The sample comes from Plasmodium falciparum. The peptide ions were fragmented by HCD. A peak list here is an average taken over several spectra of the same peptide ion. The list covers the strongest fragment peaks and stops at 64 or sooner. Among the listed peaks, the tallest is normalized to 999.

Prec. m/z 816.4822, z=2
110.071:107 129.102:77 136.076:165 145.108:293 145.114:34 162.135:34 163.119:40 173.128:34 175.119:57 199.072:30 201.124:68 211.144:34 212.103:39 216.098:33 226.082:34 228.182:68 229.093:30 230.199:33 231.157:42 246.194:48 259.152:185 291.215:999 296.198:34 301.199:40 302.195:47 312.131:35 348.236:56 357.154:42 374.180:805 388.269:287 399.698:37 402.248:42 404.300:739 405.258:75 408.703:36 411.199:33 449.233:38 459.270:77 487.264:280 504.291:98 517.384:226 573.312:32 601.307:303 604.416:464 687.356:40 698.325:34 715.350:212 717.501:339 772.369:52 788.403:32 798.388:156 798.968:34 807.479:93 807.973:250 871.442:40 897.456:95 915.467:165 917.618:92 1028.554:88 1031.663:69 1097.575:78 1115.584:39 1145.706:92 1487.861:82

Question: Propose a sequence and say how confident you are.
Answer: (itraq4)-NDLNNTVLSILK(itraq4), 99%

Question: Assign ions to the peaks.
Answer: 291.215 [y1]; 374.180 [b2]; 404.300 [y2]; 604.416 [y4]; 717.501 [y5]; 601.307 [b4]; 145.108 [cleaved tag]; 487.264 [b3]; 807.973 [parent-NH3++]; 517.384 [y3]; 715.350 [b5]; 259.152 [b1]; 915.467 [b7]; 798.388 [b6-H2O]; 897.456 [b7-H2O]; 807.479 [parent-H2O++]; 1145.706 [y9]; 917.618 [y7]; 1028.554 [b8]; 1097.575 [b9-H2O]; 459.270 [a3]; 1031.663 [y8]; 201.124 [internal-TV]; 231.157 [a1]; 357.154 [b2-NH3]; 687.356 [a5]; 1115.584 [b9]; 173.128 [internal-TV-CO]; 698.325 [b5-NH3]; 216.098 [internal-NT]; 573.312 [a4]; 229.093 [internal-NN]

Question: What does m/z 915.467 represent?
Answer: The peak at m/z 915.467 is b7: the first 7 residues (NDLNNTV), charge 1+.

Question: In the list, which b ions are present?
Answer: b1, b2, b3, b4, b5, b7, b8 and b9.